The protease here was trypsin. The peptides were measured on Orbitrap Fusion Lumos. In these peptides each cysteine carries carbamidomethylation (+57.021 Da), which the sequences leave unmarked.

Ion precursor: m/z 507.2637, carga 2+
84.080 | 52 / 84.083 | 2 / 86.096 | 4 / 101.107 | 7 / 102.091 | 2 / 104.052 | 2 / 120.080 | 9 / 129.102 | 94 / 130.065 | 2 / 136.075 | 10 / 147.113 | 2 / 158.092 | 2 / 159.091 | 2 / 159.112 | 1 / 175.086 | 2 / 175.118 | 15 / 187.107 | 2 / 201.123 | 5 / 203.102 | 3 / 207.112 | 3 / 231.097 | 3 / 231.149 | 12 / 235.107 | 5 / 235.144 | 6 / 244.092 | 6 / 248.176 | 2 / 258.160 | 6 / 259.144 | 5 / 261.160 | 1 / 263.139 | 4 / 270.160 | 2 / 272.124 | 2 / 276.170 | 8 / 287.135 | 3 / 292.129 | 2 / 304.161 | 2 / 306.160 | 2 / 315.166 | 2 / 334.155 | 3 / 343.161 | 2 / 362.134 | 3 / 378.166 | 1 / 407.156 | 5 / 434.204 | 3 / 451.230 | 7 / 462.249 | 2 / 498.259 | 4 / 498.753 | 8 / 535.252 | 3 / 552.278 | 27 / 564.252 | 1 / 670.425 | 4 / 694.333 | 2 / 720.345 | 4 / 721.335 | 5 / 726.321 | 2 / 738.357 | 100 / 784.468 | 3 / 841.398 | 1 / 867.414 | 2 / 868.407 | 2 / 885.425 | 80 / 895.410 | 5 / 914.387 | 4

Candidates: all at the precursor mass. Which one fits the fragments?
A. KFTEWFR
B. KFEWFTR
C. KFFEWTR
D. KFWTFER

D.

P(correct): 99%
Fragment ions:
y5: 738.357
y6: 885.425
immonium K-NH3: 84.080
y4: 552.278
y1: 175.118
immonium F: 120.080
b2: 276.170
precursor-NH3^2+: 498.753
a1: 101.107
y3: 451.230
b2-H2O: 258.160
b2-NH3: 259.144
y5-NH3: 721.335
precursor-H2O^2+: 498.259
y5-H2O: 720.345
y3-NH3: 434.204
y2-NH3: 287.135
internal FW: 334.155
y4-NH3: 535.252
y2: 304.161
b3: 462.249
internal FW-CO: 306.160
y6-H2O: 867.414
immonium W: 159.091
y1-NH3: 158.092
a2: 248.176
internal TFE: 378.166